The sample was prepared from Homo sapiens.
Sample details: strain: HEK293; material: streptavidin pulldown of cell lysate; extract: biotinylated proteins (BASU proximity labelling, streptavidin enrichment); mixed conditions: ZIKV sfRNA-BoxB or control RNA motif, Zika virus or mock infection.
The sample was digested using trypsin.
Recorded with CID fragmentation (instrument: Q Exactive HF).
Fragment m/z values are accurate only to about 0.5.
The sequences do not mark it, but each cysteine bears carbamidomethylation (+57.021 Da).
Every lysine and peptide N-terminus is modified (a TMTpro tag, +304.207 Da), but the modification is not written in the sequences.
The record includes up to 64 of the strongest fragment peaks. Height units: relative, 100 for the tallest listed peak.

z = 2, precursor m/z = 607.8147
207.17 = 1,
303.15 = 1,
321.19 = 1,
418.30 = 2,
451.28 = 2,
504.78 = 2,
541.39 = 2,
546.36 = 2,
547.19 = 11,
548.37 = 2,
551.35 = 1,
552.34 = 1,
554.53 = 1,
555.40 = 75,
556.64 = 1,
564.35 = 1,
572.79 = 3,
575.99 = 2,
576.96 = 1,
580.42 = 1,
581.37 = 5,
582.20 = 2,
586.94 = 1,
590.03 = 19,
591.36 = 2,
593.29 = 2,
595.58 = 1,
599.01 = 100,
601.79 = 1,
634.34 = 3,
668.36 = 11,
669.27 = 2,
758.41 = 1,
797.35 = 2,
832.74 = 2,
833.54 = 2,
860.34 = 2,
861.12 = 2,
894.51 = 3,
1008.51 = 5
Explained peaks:
y3 321.19
y5 547.19
y6 634.34
b1 418.30
b2 581.37
b3 668.36
b5 894.51
b6 1008.51
parent-H2O²⁺ 599.01
y5 13C 548.37
b2 13C 582.20
b3 13C 669.27
Assignment: IYSPENTS
Match confidence: secure, 98%
Modifications: only the fixed ones | Chemical formula: C47[13C]7H84N10[15N]2O19 | Calculated mass: 1213.6151 Da | Precursor error: -0.2 ppm | Matched intensity: 52% | Bond coverage: 5 of 7 | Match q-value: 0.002 | From protein: RPA-related protein RADX (RADX, Q6NSI4) | Position in protein: 848-855 | Protein's organism: Homo sapiens | Neutral mass: 1213.615 Da